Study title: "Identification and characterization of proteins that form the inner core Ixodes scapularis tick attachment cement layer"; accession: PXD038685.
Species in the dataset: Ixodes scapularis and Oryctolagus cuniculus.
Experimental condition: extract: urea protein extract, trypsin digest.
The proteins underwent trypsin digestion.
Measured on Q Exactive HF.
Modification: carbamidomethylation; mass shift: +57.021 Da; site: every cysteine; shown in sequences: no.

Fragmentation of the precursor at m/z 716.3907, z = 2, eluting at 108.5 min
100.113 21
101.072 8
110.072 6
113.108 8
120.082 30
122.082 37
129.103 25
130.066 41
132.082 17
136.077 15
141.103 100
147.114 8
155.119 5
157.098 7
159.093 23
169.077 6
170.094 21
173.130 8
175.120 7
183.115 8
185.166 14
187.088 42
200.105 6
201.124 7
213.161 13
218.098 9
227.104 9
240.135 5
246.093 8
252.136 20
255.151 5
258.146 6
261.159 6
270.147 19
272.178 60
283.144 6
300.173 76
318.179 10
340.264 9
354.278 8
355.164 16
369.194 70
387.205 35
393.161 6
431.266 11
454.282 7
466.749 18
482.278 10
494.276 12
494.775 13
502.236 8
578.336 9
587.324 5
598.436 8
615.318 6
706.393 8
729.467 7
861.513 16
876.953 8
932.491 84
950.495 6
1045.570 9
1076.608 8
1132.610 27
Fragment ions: 101.072 immonium Q | 120.082 immonium F | 129.103 y(1)-H2O | 147.114 y(1) | 159.093 immonium W | 173.130 SL-CO internal | 183.115 SL-H2O internal | 201.124 SL internal | 227.104 PE internal | 261.159 y(2) | 272.178 a(2) | 300.173 b(2) | 318.179 y(3) | 355.164 PEQ internal | 369.194 b(3)-H2O | 387.205 b(3) | 431.266 y(4) | 466.749 y(8)++ | 482.278 b(4)-H2O | 502.236 PEQF internal | 578.336 y(5) | 615.318 PEQFL internal | 706.393 y(6) | 932.491 y(8) | 1045.570 y(9) | 1132.610 y(10)
Top candidate: LWSLPEQFLGNK, 0.99
Modified residues: none
Molecular formula: C68H102N16O18
Calculated monoisotopic mass: 1430.7558 Da
Precursor error: +7.7 ppm
Intensity explained: 51%
Bond coverage: 9 of 11
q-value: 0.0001